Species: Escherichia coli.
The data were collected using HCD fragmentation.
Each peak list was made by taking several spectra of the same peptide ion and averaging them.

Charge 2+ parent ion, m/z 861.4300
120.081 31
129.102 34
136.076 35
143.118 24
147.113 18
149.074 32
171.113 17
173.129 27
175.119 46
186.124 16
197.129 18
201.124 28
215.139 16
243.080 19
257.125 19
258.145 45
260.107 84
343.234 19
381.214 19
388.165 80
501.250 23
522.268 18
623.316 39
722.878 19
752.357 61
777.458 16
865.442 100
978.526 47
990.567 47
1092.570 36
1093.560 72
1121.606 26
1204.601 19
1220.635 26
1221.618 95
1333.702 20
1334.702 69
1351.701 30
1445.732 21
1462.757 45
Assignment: MQQLQN[+0.9840]IIETAFER - very high
Modified residues: deamidation on N6 | Chemical formula: C74H120N20O25S | Theoretical neutral mass: 1720.8454 Da | Species: Escherichia coli | Residues whose order the peaks leave open: M1-Q2, A11-E13
What each peak is:
* 120.081 = imm. F
* 175.119 = y1
* 243.080 = b2-NH3
* 257.125 = internal QQ
* 260.107 = b2
* 388.165 = b3
* 501.250 = b4
* 522.268 = y4
* 623.316 = y5
* 722.878 = y12-H2O^2+
* 752.357 = y6
* 865.442 = y7
* 978.526 = y8
* 1093.560 = y9
* 1221.618 = y10
* 1334.702 = y11
* 1445.732 = y12-NH3
* 1462.757 = y12